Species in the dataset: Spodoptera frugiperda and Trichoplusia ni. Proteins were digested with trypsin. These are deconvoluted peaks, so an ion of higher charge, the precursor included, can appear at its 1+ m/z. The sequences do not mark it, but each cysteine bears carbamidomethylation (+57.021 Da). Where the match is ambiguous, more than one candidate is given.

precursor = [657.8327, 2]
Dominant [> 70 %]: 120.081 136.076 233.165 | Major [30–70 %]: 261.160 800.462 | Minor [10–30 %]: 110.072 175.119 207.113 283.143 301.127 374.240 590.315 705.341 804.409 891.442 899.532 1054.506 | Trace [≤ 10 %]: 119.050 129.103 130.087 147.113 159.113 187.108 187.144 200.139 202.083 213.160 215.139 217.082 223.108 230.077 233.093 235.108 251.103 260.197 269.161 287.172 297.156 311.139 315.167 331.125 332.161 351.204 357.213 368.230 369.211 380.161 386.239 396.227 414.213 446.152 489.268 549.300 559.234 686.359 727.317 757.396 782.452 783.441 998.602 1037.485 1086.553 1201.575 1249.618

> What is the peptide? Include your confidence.
IFYSVDTDNLK (99%)

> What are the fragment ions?
233.165 (a2); 136.076 (immonium Y); 120.081 (immonium F); 261.160 (b2); 891.442 (y8); 1054.506 (y9); 283.143 (int FY-CO); 590.315 (y5); 705.341 (y6); 374.240 (y3); 804.409 (y7); 147.113 (y1); 251.103 (int YS); 223.108 (int YS-CO); 489.268 (y4); 129.103 (y1-H2O); 396.227 (a3); 357.213 (y3-NH3); 260.197 (y2); 446.152 (int DTDN); 217.082 (int DT); 331.125 (int TDN); 202.083 (int DN-CO); 130.087 (y1-NH3); 1201.575 (y10); 311.139 (int FY); 159.113 (int SV-CO); 187.108 (int SV); 230.077 (int DN); 233.093 (int YS-H2O); 1037.485 (y9-NH3)

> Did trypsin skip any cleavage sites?
Zero.

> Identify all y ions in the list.
y1, y2, y3, y4, y5, y6, y7, y8, y9 and y10.

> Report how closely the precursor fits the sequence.
A theoretical m/z of 657.8324 puts the error at +0.4 ppm.